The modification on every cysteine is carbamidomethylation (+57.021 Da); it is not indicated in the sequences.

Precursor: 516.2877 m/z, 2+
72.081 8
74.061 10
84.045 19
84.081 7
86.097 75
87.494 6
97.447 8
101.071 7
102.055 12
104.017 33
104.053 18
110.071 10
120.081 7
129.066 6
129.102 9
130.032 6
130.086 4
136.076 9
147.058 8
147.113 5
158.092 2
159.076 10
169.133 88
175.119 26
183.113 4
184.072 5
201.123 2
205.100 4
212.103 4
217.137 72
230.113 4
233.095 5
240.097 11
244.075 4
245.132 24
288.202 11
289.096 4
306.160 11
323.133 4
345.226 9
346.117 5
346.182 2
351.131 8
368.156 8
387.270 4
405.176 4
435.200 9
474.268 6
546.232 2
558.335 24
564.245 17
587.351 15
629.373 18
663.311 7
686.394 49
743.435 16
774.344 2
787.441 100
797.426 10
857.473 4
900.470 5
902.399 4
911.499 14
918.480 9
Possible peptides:
1. LMTGAGNVLR | 99%
Modifications: none
Monoisotopic mass: 1030.5593 Da
Error: +1.5 ppm
Intensity explained: 54%
Cleavages seen: 8 of 9
Neutral mass: 1030.561 Da
Peak identities: 72.081 [immonium V] | 74.061 [immonium T] | 86.097 [immonium L/I] | 101.071 [int GA-CO] | 104.053 [immonium M] | 129.066 [int GA] | 158.092 [y1-NH3] | 159.076 [int TG] | 175.119 [y1] | 205.100 [int MT-CO] | 212.103 [int TGA-H2O] | 217.137 [a2] | 230.113 [int TGA] | 233.095 [int MT] | 245.132 [b2] | 288.202 [y2] | 346.182 [b3] | 387.270 [y3] | 558.335 [y5] | 629.373 [y6] | 686.394 [y7] | 787.441 [y8] | 900.470 [y9-H2O] | 918.480 [y9]

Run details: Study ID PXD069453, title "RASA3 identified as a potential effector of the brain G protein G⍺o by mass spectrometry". Sampled organism(s): Mus musculus. Conditions of this sample: material: whole brain lysate immunoprecipitate; treatment: anti-Gαo IP, GTPγS; dose: 100 µM nucleotide; extract: gel plug in-gel tryptic digest. Digestion: trypsin. Instrument used: Q Exactive Plus. Fragmentation used: HCD.